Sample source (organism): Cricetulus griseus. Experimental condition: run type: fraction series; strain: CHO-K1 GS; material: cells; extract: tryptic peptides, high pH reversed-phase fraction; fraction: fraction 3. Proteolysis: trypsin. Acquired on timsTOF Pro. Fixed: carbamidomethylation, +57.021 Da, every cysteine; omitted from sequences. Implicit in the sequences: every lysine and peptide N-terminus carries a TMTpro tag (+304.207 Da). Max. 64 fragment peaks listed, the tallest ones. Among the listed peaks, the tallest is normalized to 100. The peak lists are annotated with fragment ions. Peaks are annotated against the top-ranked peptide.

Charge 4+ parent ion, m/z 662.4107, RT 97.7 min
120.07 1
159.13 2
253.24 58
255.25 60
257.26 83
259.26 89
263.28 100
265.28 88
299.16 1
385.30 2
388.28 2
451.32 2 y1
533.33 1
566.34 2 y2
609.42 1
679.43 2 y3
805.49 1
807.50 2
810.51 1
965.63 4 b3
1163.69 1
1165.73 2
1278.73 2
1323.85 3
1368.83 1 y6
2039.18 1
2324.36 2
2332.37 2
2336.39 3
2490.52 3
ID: KLDVVDQEKIDK, probability 90%
Modifications: only the fixed ones; Calculated monoisotopic mass: 2645.6110 Da; Precursor mass error: +1.0 ppm; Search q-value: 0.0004; Measured neutral mass: 2645.614 Da; Stretches of unproven order: K1-D3, V4-D6, Q7-K9